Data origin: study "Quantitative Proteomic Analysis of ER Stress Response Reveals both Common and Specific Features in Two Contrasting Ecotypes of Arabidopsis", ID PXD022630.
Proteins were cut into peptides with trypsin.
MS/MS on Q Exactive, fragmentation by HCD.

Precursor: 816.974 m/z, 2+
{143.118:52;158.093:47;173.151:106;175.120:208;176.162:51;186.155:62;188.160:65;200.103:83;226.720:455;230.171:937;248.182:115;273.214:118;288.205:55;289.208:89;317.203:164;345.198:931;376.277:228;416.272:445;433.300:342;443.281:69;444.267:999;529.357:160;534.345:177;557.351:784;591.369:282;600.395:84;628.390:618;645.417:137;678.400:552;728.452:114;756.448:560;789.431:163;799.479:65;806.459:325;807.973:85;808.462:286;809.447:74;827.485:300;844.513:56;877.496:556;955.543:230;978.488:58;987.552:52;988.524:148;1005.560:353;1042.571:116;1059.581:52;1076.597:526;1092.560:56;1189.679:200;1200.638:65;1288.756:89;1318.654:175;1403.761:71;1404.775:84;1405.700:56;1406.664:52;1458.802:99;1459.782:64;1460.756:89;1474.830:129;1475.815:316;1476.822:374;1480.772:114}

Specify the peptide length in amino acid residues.
Its length is 12 residues.

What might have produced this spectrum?
  [+229.1629]-DVIAQAQSGTGK[+229.1629] (0.99)

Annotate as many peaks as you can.
200.10 [AQ internal], 230.17 [whole tag], 317.20 [a1], 345.20 [b1], 376.28 [y1], 416.27 [a2], 433.30 [y2], 444.27 [b2], 529.36 [a3], 534.35 [y3], 557.35 [b3], 591.37 [y4], 600.40 [a4], 628.39 [b4], 678.40 [y5], 728.45 [a5], 756.45 [b5], 789.43 [y6-NH3], 799.48 [a6], 806.46 [y6], 807.97 [prec-H2O++], 808.46 [prec-NH3++], 827.49 [b6], 877.50 [y7], 955.54 [b7], 987.55 [y8-H2O], 988.52 [y8-NH3], 1005.56 [y8], 1042.57 [b8], 1076.60 [y9], 1189.68 [y10], 1200.64 [b10], 1288.76 [y11]

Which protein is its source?
Eukaryotic initiation factor 4A-III homolog (EIF4A3, Q94A52), residues 74 to 85; it is shared, with other genes numbering 8.